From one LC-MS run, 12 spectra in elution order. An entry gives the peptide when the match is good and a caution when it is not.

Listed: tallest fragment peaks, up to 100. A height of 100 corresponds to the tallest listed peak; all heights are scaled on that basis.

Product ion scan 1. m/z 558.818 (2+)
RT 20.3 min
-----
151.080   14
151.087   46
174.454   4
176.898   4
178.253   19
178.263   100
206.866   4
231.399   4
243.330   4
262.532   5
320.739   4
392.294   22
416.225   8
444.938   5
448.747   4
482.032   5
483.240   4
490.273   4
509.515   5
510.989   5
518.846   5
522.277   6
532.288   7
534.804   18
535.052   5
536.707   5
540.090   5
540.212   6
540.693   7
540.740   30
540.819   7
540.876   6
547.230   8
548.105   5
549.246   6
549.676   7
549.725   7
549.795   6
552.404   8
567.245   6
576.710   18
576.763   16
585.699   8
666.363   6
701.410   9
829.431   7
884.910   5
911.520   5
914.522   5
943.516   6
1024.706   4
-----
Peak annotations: y5 (701.410) | b4 (416.225) | b7 (829.431) | b6 (666.363) | y7-NH3 (911.520)
ID: STARHLYLR
ID confidence: 0.60
Alternative assignments: none
Neutral mass: 1115.621 Da

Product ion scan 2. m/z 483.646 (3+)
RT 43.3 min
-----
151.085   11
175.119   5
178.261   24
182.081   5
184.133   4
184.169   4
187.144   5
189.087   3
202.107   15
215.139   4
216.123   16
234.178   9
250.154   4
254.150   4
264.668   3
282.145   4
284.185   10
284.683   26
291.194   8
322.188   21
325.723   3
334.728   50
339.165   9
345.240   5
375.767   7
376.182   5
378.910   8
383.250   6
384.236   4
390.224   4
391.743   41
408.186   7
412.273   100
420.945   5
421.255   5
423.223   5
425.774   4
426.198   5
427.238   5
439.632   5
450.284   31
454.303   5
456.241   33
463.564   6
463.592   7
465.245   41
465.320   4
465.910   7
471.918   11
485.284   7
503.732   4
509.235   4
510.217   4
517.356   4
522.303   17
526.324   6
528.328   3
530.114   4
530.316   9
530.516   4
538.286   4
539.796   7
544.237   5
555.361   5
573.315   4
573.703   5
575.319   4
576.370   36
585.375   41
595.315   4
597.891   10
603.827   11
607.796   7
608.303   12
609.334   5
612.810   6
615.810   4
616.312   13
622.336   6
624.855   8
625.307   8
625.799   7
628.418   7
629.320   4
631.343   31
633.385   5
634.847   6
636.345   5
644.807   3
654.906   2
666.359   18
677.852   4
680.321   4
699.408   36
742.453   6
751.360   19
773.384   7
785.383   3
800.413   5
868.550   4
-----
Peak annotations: no assignments
ID: unassigned
Neutral mass: 1447.916 Da

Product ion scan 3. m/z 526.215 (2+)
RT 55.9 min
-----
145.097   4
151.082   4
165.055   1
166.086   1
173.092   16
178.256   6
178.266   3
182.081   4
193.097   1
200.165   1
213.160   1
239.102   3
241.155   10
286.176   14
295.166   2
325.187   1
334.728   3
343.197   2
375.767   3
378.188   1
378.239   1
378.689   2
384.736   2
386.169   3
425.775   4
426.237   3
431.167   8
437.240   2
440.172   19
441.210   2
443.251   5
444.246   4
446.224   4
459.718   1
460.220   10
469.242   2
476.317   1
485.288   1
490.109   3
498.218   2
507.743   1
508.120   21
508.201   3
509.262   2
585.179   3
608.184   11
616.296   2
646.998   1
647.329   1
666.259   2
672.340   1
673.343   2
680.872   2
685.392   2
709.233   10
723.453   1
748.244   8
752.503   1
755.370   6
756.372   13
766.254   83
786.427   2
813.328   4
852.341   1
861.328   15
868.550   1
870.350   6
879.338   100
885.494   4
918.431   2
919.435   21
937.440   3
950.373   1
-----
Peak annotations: no assignments
ID: unassigned
Neutral mass: 1050.415 Da

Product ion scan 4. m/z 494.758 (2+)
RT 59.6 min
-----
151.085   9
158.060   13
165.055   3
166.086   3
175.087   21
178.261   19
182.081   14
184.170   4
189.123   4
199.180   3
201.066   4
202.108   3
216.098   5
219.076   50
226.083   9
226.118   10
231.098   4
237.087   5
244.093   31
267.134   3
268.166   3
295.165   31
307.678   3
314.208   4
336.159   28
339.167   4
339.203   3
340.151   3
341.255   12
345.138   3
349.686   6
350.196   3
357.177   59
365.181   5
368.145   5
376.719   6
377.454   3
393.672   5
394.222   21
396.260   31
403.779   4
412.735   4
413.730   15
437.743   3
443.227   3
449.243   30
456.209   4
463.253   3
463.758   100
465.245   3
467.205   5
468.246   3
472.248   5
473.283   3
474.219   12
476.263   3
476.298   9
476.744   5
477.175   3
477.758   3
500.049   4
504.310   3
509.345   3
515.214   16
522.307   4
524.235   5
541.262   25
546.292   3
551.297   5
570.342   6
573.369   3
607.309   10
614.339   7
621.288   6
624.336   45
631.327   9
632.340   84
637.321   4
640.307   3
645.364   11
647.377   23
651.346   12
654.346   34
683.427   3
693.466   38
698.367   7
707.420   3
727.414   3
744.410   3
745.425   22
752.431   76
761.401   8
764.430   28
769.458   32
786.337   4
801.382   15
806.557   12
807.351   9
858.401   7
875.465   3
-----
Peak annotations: no assignments
ID: unknown
Neutral mass: 987.501 Da
Several fragments fit a peptide of similar m/z: SEASVFDAY [z=2] - y1 (182.081) | y3 (368.145) | b5 (474.219) | y4 (515.214) | b6 (621.288) | b8 (807.351)

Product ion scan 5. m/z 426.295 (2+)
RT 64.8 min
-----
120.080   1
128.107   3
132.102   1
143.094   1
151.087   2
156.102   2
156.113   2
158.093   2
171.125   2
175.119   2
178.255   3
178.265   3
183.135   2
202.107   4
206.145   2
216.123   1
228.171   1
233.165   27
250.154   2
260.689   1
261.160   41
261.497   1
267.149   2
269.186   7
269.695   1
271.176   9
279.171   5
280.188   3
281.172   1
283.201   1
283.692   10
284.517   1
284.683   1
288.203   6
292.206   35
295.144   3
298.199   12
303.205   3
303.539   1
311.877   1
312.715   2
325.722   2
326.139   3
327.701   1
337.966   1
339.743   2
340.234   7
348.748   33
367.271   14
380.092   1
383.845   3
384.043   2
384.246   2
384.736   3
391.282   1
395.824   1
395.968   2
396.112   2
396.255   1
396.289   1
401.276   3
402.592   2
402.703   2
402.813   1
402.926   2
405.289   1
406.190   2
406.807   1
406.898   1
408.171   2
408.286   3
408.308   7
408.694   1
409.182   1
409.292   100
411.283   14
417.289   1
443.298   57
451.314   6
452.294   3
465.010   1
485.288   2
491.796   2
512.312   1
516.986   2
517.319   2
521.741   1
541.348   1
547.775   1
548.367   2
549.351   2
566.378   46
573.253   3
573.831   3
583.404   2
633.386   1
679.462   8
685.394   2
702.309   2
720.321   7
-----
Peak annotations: no assignments
ID: unassigned
Neutral mass: 850.575 Da

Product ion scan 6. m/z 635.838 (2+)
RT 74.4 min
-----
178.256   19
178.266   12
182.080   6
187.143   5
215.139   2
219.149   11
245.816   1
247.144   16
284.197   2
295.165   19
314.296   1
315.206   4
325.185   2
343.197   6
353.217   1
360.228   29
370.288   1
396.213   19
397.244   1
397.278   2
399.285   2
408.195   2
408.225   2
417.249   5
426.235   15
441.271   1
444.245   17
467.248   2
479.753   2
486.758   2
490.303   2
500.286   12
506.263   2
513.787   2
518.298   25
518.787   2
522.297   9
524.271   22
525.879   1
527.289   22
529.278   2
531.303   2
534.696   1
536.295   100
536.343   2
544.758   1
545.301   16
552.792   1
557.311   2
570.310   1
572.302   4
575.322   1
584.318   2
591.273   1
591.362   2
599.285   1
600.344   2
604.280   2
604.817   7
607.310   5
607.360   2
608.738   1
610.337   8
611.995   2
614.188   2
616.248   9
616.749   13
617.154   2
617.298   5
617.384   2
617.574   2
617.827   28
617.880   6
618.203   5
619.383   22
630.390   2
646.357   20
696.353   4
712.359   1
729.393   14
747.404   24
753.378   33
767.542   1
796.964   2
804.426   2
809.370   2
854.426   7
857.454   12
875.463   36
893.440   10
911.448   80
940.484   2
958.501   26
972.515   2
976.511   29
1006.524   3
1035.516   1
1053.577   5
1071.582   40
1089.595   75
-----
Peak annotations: y10 (911.448) | b12 (1089.595) | b12-H2O (1071.582) | b10 (875.463) | y8 (753.378) | b11 (976.511) | b3 (360.228) | b11-H2O (958.501) | b5 (518.298) | b8 (747.404) | y5 (524.271) | b7 (646.357) | y2 (295.165) | y3 (396.213) | b2 (247.144) | b8-H2O (729.393) | b5-H2O (500.286) | b10-H2O (857.454) | a2 (219.149) | y10-H2O (893.440) | y9 (854.426) | y1 (182.080) | int. GATL (343.197) | y6-H2O (607.310) | b4 (417.249) | int. TL-CO (187.143) | y7 (696.353) | y11-H2O (1006.524) | a5 (490.303) | y4 (467.248) | int. TL (215.139) | b9 (804.426) | b6-H2O (557.311) | y5-H2O (506.263) | b6 (575.322)
ID: VFIGTGATGATLY
ID confidence: 0.99
Alternative assignments: none
Explained intensity: 60%
Backbone bonds with an ion: 11 of 12
Neutral mass: 1269.661 Da

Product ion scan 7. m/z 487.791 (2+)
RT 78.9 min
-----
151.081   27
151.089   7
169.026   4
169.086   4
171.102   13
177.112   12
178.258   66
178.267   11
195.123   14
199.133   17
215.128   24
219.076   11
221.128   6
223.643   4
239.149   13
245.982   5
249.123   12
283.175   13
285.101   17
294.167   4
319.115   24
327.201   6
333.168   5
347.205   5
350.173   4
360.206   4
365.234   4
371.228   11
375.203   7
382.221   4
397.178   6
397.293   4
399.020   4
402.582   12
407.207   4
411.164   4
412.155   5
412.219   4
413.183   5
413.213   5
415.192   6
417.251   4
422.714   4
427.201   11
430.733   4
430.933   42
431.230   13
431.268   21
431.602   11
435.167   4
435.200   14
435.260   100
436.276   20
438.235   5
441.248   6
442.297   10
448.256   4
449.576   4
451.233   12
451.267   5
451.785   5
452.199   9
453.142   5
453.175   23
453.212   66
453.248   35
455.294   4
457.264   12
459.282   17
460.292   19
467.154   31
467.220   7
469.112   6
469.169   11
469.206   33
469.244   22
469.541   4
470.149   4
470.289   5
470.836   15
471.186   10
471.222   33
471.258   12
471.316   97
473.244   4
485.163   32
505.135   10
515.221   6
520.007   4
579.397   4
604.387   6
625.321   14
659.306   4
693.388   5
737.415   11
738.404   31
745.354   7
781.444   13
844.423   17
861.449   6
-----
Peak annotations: no assignments
ID: no reliable match
Neutral mass: 973.567 Da

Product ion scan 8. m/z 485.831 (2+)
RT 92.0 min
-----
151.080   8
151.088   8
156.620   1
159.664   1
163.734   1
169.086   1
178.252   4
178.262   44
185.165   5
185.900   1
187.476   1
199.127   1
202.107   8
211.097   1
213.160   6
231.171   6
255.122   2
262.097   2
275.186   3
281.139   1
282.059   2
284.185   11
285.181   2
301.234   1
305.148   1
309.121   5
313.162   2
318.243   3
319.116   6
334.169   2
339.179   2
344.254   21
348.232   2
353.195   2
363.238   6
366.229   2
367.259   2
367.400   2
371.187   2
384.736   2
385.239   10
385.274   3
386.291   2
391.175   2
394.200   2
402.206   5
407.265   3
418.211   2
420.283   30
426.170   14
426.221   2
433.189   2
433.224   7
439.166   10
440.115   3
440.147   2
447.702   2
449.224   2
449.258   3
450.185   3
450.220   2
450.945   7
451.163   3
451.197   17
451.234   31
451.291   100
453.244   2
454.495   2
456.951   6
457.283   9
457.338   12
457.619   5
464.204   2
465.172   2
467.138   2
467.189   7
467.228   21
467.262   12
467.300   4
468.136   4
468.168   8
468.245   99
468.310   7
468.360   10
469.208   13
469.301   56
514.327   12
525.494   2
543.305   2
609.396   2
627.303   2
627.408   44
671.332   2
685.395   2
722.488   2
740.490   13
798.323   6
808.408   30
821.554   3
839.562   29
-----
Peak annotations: b6 (627.408) | b8 (839.562) | y3 (344.254) | b7 (740.490) | y4 (457.338) | b5 (514.327) | y2 (231.171) | b2 (213.160) | a2 (185.165) | b8-H2O (821.554) | b6-H2O (609.396) | b7-H2O (722.488)
ID: IVTTVLLVL
ID confidence: 0.70
Alternative assignments: LISSLLIVL (0.15)
Neutral mass: 969.647 Da

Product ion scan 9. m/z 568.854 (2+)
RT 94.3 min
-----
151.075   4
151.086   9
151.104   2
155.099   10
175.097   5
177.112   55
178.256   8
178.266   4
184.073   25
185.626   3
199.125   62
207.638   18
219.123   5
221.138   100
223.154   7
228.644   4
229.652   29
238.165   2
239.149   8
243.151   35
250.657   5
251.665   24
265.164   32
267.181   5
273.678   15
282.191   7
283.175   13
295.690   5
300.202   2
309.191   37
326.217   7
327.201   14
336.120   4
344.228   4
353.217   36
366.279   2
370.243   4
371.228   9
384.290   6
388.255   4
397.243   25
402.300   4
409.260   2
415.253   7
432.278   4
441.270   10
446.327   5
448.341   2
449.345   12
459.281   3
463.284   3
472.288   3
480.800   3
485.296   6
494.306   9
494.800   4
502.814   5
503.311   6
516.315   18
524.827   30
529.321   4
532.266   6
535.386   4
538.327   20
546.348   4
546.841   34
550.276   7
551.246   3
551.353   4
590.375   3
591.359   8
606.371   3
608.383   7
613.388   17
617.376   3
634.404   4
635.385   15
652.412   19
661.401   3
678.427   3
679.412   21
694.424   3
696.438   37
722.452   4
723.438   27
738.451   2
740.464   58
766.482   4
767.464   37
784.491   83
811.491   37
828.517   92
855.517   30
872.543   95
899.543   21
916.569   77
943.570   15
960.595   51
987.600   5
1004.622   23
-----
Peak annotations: no assignments
ID: unassigned
Neutral mass: 1135.693 Da

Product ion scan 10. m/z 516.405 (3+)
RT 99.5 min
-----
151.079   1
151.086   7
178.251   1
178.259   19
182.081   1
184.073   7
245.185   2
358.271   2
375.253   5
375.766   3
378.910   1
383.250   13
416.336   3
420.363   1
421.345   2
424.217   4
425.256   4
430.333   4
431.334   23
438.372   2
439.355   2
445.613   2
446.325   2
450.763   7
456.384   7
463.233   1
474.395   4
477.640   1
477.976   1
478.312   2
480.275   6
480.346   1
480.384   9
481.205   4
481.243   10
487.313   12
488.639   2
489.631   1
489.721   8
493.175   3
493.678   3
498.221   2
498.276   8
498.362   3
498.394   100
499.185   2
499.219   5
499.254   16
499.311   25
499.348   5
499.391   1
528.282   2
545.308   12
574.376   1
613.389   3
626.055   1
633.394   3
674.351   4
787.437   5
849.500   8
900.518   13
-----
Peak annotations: no assignments
ID: unidentified
Neutral mass: 1546.193 Da

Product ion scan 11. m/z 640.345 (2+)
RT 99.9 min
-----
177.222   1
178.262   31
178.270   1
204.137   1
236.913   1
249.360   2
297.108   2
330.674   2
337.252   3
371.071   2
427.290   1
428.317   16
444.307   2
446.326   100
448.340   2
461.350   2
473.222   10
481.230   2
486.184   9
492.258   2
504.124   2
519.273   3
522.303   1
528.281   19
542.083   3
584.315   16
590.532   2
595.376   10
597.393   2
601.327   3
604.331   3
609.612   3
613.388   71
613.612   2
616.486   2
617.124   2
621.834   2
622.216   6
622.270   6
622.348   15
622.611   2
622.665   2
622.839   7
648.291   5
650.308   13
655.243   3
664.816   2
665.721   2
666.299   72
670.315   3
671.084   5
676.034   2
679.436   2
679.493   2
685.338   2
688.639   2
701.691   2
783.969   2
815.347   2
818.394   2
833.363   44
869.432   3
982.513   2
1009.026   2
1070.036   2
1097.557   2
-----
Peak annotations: no assignments
ID: no reliable match
Neutral mass: 1278.675 Da

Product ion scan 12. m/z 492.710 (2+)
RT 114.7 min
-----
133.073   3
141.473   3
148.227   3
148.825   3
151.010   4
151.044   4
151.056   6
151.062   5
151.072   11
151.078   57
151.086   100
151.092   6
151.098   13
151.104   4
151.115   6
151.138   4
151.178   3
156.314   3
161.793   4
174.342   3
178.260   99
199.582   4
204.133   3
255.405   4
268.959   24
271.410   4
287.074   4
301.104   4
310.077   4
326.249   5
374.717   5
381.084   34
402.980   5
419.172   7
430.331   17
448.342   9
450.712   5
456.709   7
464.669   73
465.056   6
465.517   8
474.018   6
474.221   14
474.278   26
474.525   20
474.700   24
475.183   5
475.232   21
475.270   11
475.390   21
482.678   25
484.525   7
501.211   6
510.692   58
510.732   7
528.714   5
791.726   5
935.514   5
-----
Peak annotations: no assignments
ID: none found
Neutral mass: 983.405 Da

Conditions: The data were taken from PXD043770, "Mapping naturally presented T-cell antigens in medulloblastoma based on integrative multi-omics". The origin of the sample is Homo sapiens. Sample details: material: brain tumor tissue; clinical group: medulloblastoma; extract: HLA class I immunoprecipitation (W6/32). Sample preparation did not include digestion with a protease. Run on Orbitrap Fusion Lumos, fragmented with CID.